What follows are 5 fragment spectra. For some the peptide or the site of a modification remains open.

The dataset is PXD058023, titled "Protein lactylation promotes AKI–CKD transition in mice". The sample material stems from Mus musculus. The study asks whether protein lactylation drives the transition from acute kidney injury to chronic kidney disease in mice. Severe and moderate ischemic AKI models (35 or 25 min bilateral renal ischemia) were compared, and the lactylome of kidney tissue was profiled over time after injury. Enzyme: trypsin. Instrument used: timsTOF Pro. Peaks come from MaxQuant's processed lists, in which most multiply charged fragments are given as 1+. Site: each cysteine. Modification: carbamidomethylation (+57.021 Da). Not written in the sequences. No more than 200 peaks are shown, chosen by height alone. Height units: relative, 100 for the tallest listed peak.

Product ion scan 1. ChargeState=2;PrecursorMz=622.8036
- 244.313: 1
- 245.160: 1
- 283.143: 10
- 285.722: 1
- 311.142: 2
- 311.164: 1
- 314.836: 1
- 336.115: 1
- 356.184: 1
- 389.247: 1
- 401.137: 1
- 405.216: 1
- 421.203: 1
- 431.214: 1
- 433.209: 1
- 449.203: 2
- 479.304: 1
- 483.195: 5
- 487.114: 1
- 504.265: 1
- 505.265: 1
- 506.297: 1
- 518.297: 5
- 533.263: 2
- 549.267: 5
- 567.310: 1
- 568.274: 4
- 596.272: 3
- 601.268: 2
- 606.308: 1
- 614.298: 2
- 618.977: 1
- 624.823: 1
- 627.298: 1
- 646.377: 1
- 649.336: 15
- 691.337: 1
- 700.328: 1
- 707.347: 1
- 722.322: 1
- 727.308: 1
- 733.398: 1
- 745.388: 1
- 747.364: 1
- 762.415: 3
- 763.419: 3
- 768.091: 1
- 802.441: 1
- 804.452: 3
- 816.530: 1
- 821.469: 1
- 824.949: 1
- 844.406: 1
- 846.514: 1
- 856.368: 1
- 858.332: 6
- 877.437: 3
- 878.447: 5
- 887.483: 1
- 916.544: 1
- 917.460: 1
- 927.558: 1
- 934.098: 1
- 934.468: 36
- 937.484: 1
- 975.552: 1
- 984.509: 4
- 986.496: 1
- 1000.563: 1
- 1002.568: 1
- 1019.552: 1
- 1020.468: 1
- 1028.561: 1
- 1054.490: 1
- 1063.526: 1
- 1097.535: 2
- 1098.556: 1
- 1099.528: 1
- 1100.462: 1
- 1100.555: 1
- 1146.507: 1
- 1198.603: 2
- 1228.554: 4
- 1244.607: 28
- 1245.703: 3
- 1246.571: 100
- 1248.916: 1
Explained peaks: 389.247 -> y2 | 518.297 -> y3 | 649.336 -> y4 | 762.415 -> y5 | 877.437 -> y6 | 934.468 -> y7 | 1097.535 -> y8 | 549.267 -> y8 2+ | 311.142 -> b2 | 483.195 -> b4 | 596.272 -> b5 | 727.308 -> b6 | 856.368 -> b7 | 745.388 -> y5-NH3 | 283.143 -> a2 | 568.274 -> a5 | 614.298 -> prec-NH3 2+ | 1244.607 -> prec | 449.203 -> int YGDL
Candidates, best first: {"FYGDLMEK[hydroxyisobutyryl]R": "90%"}

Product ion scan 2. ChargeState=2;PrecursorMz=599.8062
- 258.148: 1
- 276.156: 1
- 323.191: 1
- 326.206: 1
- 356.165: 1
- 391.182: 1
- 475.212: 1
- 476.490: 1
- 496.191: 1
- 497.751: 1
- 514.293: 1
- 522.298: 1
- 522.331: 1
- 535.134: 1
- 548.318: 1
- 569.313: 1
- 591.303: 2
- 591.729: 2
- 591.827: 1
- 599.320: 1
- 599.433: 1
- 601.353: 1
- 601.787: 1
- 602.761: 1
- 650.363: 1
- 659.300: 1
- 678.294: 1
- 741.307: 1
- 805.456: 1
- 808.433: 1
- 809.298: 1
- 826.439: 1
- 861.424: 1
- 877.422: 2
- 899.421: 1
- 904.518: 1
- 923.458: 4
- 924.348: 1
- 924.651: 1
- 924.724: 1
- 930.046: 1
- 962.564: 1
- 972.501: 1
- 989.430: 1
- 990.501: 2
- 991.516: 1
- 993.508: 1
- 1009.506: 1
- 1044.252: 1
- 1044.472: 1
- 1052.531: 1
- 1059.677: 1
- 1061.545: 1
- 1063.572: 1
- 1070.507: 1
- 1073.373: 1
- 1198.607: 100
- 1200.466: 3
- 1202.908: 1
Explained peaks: 276.156 -> y2 | 391.182 -> y3 | 877.422 -> y8 | 990.501 -> y9 | 1061.545 -> y10 | 522.298 -> b4 | 650.363 -> b6 | 808.433 -> b8 | 923.458 -> b9 | 258.148 -> y2-H2O | 659.300 -> y7-H2O | 972.501 -> y9-H2O | 591.303 -> prec-NH3 2+ | 1198.607 -> prec
Candidates, best first: {"HALK[Lactyl]GAGTDEK": "40%"}

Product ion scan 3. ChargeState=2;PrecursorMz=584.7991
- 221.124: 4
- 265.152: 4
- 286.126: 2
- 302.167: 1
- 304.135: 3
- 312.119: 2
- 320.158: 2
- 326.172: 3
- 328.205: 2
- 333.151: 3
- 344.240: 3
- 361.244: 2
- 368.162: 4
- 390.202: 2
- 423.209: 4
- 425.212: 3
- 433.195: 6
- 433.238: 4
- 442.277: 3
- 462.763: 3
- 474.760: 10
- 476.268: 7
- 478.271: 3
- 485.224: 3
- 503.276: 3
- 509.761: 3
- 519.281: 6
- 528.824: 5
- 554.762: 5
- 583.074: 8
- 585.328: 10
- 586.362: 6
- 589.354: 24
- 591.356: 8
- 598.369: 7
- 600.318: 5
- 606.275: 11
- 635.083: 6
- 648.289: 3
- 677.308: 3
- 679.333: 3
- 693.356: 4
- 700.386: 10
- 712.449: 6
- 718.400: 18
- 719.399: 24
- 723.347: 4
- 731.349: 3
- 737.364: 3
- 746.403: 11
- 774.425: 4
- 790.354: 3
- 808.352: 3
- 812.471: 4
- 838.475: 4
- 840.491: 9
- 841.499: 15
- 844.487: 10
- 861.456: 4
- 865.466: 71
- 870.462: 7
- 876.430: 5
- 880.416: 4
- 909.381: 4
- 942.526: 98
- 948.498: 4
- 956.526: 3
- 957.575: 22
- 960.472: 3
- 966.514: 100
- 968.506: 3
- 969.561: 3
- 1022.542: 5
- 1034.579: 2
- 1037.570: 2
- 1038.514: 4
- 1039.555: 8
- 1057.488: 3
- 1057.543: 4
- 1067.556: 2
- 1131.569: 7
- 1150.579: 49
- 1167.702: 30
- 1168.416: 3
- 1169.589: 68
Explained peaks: 361.244 -> y2 | 476.268 -> y3 | 589.354 -> y4 | 718.400 -> y5 | 865.466 -> y6 | 433.238 -> y6 2+ | 966.514 -> y7 | 519.281 -> y8 2+ | 304.135 -> b3 | 808.352 -> b7 | 700.386 -> y5-H2O | 948.498 -> y7-H2O | 474.760 -> y7-H2O 2+ | 286.126 -> b3-H2O | 433.195 -> b4-H2O | 790.354 -> b7-H2O | 320.158 -> int ATF | 390.202 -> int FEI
Candidates, best first: {"MATFEIDK[hydroxyisobutyryl]K": "80%", "MATFEIDKK[hydroxyisobutyryl]": "10%"}

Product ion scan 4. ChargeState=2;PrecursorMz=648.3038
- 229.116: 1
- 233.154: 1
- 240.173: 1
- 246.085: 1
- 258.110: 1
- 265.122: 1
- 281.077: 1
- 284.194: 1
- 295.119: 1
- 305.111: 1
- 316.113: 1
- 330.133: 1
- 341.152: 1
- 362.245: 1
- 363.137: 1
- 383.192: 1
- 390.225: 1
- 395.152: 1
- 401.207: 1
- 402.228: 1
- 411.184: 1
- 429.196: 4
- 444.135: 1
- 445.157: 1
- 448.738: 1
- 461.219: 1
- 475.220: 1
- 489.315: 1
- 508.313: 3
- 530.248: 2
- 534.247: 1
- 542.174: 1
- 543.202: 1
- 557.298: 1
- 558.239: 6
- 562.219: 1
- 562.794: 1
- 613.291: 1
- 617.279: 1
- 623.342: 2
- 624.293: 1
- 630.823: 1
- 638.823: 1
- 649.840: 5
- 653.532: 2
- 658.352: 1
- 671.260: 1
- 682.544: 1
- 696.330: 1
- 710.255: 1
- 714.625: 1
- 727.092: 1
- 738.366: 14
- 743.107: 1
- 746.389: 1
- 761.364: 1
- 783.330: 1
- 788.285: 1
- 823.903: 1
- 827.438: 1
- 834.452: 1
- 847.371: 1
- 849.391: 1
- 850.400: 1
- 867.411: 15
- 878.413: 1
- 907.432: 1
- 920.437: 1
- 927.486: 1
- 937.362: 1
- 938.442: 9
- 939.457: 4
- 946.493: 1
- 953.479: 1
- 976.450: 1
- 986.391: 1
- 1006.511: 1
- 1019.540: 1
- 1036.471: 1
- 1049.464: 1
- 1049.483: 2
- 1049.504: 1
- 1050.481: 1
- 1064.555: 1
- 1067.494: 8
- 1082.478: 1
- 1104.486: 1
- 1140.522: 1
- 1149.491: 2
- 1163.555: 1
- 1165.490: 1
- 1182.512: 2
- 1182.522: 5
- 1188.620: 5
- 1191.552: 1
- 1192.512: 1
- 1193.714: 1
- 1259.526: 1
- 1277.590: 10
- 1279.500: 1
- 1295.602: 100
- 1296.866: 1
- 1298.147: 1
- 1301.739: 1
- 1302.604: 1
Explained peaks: 508.313 -> y3 | 623.342 -> y4 | 738.366 -> y5 | 867.411 -> y6 | 938.442 -> y7 | 1067.494 -> y8 | 534.247 -> y8 2+ | 1182.512 -> y9 | 229.116 -> b2 | 429.196 -> b4 | 558.239 -> b5 | 788.285 -> b7 | 1149.491 -> b9 | 849.391 -> y6-H2O | 920.437 -> y7-H2O | 461.219 -> y7-NH3 2+ | 1049.483 -> y8-H2O | 1165.490 -> y9-NH3 | 411.184 -> b4-H2O | 530.248 -> a5 | 1295.602 -> prec | 316.113 -> int DEA | 445.157 -> int DEAE | 1050.481 -> y8-H2O iso1
Candidates, best first: {"LDEAEDDFK[hydroxyisobutyryl]K": "85%"}

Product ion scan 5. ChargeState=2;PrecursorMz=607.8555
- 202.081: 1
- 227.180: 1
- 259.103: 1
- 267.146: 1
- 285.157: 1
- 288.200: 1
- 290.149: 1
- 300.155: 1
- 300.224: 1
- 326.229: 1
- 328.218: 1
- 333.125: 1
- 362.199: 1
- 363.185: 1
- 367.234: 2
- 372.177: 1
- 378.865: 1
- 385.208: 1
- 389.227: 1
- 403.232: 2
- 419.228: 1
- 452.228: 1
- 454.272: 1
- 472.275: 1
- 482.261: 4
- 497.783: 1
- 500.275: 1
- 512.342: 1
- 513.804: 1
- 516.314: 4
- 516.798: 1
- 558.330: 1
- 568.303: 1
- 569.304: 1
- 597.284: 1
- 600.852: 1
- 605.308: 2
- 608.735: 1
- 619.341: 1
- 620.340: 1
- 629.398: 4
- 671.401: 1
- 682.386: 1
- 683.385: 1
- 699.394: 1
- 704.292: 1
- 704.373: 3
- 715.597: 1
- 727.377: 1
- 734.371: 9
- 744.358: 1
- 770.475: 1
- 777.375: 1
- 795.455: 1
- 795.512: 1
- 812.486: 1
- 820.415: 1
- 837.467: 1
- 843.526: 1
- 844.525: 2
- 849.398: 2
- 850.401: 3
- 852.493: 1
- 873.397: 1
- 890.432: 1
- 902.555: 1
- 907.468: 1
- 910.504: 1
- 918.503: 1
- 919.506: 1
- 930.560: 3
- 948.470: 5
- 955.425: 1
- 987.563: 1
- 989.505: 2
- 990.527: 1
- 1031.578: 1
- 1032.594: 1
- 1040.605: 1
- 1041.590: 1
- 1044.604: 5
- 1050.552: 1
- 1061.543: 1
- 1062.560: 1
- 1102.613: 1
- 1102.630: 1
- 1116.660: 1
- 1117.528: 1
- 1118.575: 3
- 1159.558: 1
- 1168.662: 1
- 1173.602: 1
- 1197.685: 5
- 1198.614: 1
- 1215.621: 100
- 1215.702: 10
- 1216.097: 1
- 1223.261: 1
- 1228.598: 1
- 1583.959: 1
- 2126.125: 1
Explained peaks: 288.200 -> y2 | 403.232 -> y3 | 516.314 -> y4 | 629.398 -> y5 | 843.526 -> y6 | 930.560 -> y7 | 1044.604 -> y8 | 285.157 -> b3 | 812.486 -> b7 | 1040.605 -> b9 | 513.804 -> y8-H2O 2+ | 267.146 -> b3-H2O | 568.303 -> b5-H2O | 795.455 -> b7-NH3
Candidates, best first: {"GLNSK[hydroxyisobutyryl]LLDIR": "35%"}